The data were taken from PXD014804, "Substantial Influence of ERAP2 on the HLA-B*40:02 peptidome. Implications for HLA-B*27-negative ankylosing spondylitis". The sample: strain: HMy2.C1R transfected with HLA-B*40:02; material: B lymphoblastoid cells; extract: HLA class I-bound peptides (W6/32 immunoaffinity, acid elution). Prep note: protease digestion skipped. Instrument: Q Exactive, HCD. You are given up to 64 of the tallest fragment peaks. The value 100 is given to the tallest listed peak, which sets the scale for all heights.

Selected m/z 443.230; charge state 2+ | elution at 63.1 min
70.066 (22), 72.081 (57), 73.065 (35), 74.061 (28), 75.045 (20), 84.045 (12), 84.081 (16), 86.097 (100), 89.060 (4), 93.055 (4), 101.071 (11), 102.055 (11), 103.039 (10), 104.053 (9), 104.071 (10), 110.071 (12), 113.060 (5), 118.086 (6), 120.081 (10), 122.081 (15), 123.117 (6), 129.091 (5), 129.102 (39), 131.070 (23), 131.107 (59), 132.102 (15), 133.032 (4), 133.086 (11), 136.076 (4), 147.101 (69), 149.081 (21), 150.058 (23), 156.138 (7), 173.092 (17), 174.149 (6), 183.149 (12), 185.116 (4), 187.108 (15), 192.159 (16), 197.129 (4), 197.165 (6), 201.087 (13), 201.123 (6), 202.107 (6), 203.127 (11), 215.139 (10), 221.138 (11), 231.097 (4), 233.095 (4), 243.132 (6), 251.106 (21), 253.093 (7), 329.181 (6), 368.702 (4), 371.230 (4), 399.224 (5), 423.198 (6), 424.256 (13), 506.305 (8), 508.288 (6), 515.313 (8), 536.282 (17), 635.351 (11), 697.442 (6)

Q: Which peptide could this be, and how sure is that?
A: {"HDIGIVTM": "85%", "DGLHLVTM": "10%"}

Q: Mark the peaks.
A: 150.058 y1 | 251.106 y2 | 253.093 b2 | 423.198 b4 | 536.282 b5 | 635.351 b6 | 368.702 b7++ | 233.095 y2-H2O | 508.288 a5 | 371.230 int GIVT | 399.224 int DIGI | 72.081 immonium V | 74.061 immonium T | 86.097 immonium L/I | 104.053 immonium M | 110.071 immonium H